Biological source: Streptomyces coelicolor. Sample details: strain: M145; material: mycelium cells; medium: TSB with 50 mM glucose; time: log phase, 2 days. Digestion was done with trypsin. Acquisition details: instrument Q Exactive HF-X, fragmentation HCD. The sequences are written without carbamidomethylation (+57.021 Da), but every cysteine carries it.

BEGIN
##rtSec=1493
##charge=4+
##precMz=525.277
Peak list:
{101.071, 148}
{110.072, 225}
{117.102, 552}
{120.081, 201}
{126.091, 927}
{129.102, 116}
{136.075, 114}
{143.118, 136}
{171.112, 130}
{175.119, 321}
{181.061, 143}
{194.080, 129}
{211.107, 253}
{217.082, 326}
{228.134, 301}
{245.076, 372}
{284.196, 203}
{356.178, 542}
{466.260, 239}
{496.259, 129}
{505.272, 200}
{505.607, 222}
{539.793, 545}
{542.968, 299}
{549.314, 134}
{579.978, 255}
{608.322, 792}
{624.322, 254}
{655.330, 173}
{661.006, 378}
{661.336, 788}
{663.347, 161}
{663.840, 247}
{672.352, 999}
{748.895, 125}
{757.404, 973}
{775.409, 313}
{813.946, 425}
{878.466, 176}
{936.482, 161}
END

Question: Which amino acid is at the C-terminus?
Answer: The residue is arginine (R).

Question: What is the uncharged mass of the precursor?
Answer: M = (m/z − 1.00728) × 4 = 2097.079 Da.

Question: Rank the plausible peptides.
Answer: VQDELK[+42.0106]QHFRPEFLNR (very strong)

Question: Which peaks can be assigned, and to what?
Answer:
- 175.119: y1+
- 549.314: y4+
- 775.409: y6+
- 466.260: y7++
- 539.793: y8++
- 608.322: y9++
- 672.352: y10++
- 757.404: y11++
- 505.272: y11+++
- 813.946: y12++
- 542.968: y12+++
- 878.466: y13++
- 624.322: y14+++
- 228.134: b2+
- 661.336: y5-NH3+
- 663.347: y10-H2O++
- 663.840: y10-NH3++
- 748.895: y11-NH3++
- 211.107: b2-NH3+
- 217.082: internal DE-CO
- 245.076: internal DE
- 284.196: internal LK[+42.0106]
- 101.071: Imm-Q
- 110.072: Imm-H
- 120.081: Imm-F
- 126.091: Imm-K(ac)-NH3
- 143.118: Imm-K(ac)
- 505.607: y11+++ 13C

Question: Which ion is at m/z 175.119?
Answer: The peak at m/z 175.119 comes from y1+, that is, the last residue (R), charge 1+.